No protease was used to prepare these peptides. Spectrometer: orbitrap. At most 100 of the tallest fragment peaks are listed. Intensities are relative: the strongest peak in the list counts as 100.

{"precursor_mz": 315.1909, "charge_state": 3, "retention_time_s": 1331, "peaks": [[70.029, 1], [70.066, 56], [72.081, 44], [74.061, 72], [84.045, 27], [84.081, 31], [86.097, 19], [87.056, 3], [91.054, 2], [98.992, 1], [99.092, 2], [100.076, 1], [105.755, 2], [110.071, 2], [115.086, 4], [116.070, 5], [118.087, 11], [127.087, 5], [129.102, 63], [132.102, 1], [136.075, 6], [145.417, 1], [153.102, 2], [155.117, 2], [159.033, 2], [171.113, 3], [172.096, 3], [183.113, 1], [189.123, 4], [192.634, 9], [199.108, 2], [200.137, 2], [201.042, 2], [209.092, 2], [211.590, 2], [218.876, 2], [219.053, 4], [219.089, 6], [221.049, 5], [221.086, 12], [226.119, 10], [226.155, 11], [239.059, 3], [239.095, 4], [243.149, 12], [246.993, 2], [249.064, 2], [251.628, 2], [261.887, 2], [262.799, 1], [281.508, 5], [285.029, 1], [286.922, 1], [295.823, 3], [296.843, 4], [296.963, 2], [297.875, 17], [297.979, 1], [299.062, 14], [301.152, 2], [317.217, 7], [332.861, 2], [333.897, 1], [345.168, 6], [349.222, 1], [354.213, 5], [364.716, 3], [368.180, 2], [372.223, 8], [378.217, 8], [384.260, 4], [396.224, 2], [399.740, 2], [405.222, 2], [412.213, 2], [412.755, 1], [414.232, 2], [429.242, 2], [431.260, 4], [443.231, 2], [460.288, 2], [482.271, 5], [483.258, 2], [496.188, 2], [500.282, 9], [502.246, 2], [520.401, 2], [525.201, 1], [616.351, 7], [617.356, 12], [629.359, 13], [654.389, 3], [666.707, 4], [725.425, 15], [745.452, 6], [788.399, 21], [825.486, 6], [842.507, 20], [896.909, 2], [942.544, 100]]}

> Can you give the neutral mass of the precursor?
Neutral mass: 942.551 Da; formula: (m/z − 1.00728) × 3.

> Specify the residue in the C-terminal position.
Valine [V].

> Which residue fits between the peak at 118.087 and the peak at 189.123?
The gap amounts to 71.036; the matching residue is alanine (A) at residue mass 71.037.

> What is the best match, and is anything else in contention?
* TPKSVNKAV (very high, 99%)

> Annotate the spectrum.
{"118.09": "y(1) +V", "189.12": "y(2) +A", "317.22": "y(3) +K", "431.26": "y(4) +N", "617.36": "y(6) +SV", "745.45": "y(7) +K", "842.51": "y(8) +P", "281.51": "y(8)+++", "199.11": "b(2) +TP", "414.23": "b(4) +KS", "378.22": "b(7)++ +VNK", "100.08": "y(1)-H2O", "364.72": "y(7)-NH3++", "825.49": "y(8)-NH3", "412.76": "y(8)-H2O++", "396.22": "b(4)-H2O", "405.22": "b(8)-NH3++", "74.06": "a(1)", "171.11": "a(2)", "301.15": "internal SVN", "429.24": "internal KSVN", "654.39": "internal PKSVNK", "70.07": "imm. P", "72.08": "imm. V", "84.08": "imm. K-NH3", "87.06": "imm. N"}